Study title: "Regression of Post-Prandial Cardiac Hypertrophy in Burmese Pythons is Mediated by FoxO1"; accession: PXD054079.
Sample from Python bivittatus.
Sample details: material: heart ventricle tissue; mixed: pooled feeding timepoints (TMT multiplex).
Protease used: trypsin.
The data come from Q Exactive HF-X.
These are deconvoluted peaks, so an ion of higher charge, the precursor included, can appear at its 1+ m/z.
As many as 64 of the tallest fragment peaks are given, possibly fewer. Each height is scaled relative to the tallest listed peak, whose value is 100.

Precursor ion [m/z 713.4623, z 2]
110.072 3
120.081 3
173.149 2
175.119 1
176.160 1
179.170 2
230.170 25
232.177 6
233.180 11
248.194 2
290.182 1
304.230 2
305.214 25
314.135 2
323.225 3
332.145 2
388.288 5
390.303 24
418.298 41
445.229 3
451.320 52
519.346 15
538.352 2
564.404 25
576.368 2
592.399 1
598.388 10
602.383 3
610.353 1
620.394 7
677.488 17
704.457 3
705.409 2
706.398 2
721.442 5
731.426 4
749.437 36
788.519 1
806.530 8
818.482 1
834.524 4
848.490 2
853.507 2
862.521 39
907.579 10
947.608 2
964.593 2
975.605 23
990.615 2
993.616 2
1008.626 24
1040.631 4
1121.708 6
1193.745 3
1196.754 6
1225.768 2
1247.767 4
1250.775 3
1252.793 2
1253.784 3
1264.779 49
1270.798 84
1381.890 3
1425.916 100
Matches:
  (tmtpro)-ITTELLK(tmtpro)	moderate
  (tmtpro)-ITTEILK(tmtpro)	very weak
The sequence fits with Ile and with Leu.
Assigned peaks (first sequence): 1425.92 [prec]; 451.32 [y1]; 418.30 [b1]; 862.52 [b5]; 749.44 [b4]; 564.40 [y2]; 305.21 [cleaved tag]; 1008.63 [y6]; 390.30 [a1]; 975.61 [b6]; 677.49 [y3]; 519.35 [b2]; 907.58 [y5]; 806.53 [y4]; 620.39 [b3]; 721.44 [a4]; 834.52 [a5]; 731.43 [b4-H2O]; 445.23 [internal TTEL]; 602.38 [b3-H2O]; 704.46 [prec-H2O²⁺]; 332.15 [internal TTE]; 314.14 [internal TTE-H2O]; 947.61 [a6]; 990.62 [y6-H2O]; 592.40 [a3]; 788.52 [y4-H2O]